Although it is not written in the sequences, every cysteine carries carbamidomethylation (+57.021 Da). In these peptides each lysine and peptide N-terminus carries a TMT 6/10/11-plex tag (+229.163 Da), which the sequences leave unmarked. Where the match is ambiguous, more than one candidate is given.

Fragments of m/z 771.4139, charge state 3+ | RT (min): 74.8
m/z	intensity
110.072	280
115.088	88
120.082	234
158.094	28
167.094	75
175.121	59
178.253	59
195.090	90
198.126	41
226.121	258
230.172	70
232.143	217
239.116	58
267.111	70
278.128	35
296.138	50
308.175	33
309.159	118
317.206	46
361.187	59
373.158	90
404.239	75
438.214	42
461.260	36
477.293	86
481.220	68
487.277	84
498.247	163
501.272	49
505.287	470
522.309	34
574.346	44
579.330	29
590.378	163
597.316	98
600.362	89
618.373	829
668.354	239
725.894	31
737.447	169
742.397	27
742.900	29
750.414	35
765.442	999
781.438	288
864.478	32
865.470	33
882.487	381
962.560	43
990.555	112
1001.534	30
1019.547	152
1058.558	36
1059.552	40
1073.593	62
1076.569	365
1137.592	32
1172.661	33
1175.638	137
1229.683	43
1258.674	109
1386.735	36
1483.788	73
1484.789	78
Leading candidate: SSTIFPQM[Oxidation]VGHTIAVHEGR
How sure: 99%
Competing matches: none found
Modified residues: oxidation on M8 | Elemental formula: C98[13C]4H163N28[15N]O30S | Calculated monoisotopic mass: 2311.1946 Da | Precursor mass error: +10.9 ppm | Share of listed intensity explained: 92% | Source protein: Small ribosomal subunit protein uS19 (rpsS, B8G1X0) | Location: 37-55 | Protein's organism: Desulfitobacterium hafniense | Precursor neutral mass: 2311.220 Da | Order taken from the database: P6-Q7
Peak assignments:
765.442 → b5
618.373 → b4
505.287 → b3
882.487 → y8
1076.569 → y10
781.438 → y7
110.072 → imm H
226.121 → int PQ
668.354 → y6
120.082 → imm F
232.143 → y2
737.447 → a5
590.378 → a4
498.247 → y4
1019.547 → y9
1175.638 → y11
990.555 → b7
1258.674 → y12-CH4SO
597.316 → y5
373.158 → int PQM[Oxidation]
195.090 → int GH
600.362 → b4-H2O
477.293 → a3
487.277 → b3-H2O
1484.789 → y14-CH4SO isotope
404.239 → b2
167.094 → int GH-CO
1483.788 → y14-CH4SO
267.111 → int HE
230.172 → whole tag
481.220 → y4-NH3
1073.593 → b8-CH4SO
175.121 → y1
361.187 → y3
239.116 → int HT
296.138 → int GHT
501.272 → y9-H2O^2
317.206 → b1
1229.683 → b10-CH4SO
962.560 → a7
198.126 → int PQ-CO
1059.552 → y10-NH3
1058.558 → y10-H2O
1386.735 → y13-CH4SO
278.128 → int GHT-H2O
1172.661 → b9-CH4SO
308.175 → int AVH
864.478 → y8-H2O
1137.592 → b8
1001.534 → y9-H2O
158.094 → y1-NH3

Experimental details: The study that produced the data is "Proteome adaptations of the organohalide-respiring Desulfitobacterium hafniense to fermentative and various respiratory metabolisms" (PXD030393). Organism(s): Desulfitobacterium hafniense DCB-2. Sample conditions: strain: DCB-2; material: cells; extract: OFF-Gel peptide fraction; fraction: 10. The protease used was trypsin. Recorded with HCD fragmentation (instrument: Orbitrap Fusion Lumos).